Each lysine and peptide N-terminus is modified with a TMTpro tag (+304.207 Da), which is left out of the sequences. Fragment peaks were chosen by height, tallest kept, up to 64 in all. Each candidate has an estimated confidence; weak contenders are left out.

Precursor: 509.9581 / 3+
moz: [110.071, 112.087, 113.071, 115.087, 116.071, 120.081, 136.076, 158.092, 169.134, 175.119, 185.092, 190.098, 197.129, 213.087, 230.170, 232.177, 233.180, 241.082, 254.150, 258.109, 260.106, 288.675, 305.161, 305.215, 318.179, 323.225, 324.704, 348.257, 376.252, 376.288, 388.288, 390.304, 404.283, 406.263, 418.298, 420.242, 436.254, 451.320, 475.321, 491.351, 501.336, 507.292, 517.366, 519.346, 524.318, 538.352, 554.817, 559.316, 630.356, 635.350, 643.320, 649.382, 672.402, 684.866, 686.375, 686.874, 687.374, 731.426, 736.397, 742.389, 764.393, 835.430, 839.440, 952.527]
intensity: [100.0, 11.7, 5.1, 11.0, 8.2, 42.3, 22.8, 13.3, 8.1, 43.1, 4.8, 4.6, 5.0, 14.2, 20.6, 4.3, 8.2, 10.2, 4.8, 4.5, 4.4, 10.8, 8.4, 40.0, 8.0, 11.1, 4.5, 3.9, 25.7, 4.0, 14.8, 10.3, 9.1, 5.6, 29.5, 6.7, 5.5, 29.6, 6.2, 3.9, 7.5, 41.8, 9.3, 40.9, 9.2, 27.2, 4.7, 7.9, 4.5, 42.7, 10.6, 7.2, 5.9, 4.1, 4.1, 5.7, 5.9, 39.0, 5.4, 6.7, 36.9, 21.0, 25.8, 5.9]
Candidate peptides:
#1 DRIPVYSAFR (99%)
Modifications: only the fixed ones | Molecular formula: C64[13C]7H111N17[15N]2O18 | Mass error: -0.3 ppm | Protein: Endonuclease domain-containing 1 protein (ENDOD1, O94919) | Organism: Homo sapiens | Observed mass: 1526.852 Da | Residues whose order the peaks leave open: Y6-F9
Fragment ions:
175.119  y1
643.320  y5
742.389  y6
839.440  y7
952.527  y8
318.179  y8(3+)
554.817  y9(2+)
420.242  b1
288.675  b2(2+)
158.092  y1-NH3
305.161  y2-NH3
559.316  b2-NH3
672.402  b3-NH3
112.087  imm. R-NH3
120.081  imm. F
136.076  imm. Y
305.215  intact tag

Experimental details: The origin of the sample is Homo sapiens. Proteins were proteolysed with trypsin. The instrument in this experiment was Orbitrap Exploris 480; ions were fragmented by HCD.